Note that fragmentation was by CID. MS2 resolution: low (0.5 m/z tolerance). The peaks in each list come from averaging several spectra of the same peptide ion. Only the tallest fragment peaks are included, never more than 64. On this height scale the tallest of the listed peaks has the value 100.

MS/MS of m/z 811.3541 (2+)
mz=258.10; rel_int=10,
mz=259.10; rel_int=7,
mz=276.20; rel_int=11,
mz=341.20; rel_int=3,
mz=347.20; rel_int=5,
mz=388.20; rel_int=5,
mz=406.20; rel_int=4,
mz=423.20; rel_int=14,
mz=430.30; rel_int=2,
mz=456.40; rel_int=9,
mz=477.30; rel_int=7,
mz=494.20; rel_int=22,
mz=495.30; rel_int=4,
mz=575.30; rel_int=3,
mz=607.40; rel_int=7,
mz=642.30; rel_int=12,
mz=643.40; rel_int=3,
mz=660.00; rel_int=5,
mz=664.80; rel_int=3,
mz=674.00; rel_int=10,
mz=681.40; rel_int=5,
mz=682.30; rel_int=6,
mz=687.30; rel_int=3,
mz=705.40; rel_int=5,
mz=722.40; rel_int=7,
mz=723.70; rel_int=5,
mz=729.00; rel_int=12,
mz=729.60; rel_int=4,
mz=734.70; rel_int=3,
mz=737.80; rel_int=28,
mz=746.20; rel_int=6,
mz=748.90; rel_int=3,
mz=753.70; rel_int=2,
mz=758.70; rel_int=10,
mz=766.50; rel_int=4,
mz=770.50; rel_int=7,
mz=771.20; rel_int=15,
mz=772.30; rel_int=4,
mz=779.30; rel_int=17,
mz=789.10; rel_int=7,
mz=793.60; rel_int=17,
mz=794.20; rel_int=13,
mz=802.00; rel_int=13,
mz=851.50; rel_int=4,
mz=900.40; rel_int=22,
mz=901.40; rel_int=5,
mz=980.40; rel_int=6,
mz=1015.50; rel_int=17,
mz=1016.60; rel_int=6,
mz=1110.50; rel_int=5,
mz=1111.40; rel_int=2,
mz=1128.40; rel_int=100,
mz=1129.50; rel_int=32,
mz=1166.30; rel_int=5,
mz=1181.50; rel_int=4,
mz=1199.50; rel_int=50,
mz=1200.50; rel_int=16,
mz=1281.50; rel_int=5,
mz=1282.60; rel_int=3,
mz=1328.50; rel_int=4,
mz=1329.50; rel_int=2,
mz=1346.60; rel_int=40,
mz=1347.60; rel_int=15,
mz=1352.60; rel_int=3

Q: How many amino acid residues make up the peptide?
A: A total of 14 residues.

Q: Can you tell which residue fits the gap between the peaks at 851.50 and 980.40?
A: A gap of 128.90 fits glutamate (E), residue mass 129.04.

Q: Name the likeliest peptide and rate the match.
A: RIADGEEEDIAM[+15.9949]QE, probability 0.99

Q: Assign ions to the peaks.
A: y2 276.20; y3 423.20; y4 494.20; y5 607.40; y6 722.40; y7 851.50; y8 980.40; y11 1281.50; y12 1352.60; b3 341.20; b4 456.40; b6 642.30; b7 771.20; b8 900.40; b9 1015.50; b10 1128.40; b11 1199.50; b12 1346.60; b12++ 674.00; b13++ 737.80; y2-H2O 258.10; y3-NH3 406.20; y4-NH3 477.30; y6-NH3 705.40; b10-H2O 1110.50; b11-H2O 1181.50; b12-H2O 1328.50; b13-H2O++ 729.00; b6 M+1 643.40; b7 M+1 772.30; b8 M+1 901.40; b9 M+1 1016.60; b10 M+1 1129.50; b11 M+1 1200.50; y11 M+1 1282.60; b12 M+1 1347.60

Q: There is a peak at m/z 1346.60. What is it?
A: The ion observed at m/z 1346.60 is b12. It represents the first 12 residues (RIADGEEEDIAM), charge 1+.

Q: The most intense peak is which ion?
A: m/z 1128.40: b10, the first 10 residues (RIADGEEEDI), charge 1+.

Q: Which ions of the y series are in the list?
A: y2, y3, y4, y5, y6, y7, y8, y11 and y12.

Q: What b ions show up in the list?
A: b3, b4, b6, b7, b8, b9, b10, b11, b12 and b13.